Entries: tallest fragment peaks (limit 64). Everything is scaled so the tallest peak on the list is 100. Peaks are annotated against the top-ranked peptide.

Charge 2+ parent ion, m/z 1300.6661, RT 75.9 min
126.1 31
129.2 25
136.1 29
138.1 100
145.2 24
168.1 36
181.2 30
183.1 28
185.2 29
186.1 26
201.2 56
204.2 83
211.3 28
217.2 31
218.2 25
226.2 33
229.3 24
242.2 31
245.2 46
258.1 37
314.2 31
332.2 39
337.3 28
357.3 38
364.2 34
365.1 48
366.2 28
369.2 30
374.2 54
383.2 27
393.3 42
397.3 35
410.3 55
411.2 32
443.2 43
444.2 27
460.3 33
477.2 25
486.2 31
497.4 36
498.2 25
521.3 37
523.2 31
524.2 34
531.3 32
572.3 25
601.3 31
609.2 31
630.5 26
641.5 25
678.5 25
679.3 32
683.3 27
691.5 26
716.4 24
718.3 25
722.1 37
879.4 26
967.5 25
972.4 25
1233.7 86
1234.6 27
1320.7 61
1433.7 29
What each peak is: 332.2 [y3+ +GQK]; 460.3 [y4+ +Q]; 531.3 [y5+ +A]; 678.5 [y6+ +F]; 185.2 [b2+ +AL]; 393.3 [b4+ +AH]; 521.3 [b5+ +Q]; 691.5 [b7+ +LG]; 314.2 [y3-H2O+]
Hits:
1. ALAHQLGLAEDEDVLFTVFAQGQK	0.90
Mass error: -4.1 ppm
Intensity explained: 13%
Cleavages seen: 8 of 23
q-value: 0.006
Protein: Plexin-A1 (PLXNA1, Q9UIW2)
Position in protein: 323-346
Precursor neutral mass: 2599.318 Da
Order not fixed by the main ion series: A1-L2, A3-H4, L6-G7, L8-V18, G22-K24

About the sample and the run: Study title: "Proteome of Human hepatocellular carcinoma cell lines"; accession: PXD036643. Sample species: Homo sapiens. Sample details: run type: fraction series; strain: HCCLM3; material: cultured cells; health: hepatocellular carcinoma; medium: DMEM with 10% fetal bovine serum; extract: whole-cell lysate tryptic peptides, high-pH reversed-phase fractionated; fraction: 6. The peptides result from digestion with trypsin. Spectra were recorded on Q Exactive HF using HCD fragmentation. Expect fragment mass errors of up to 0.5 m/z.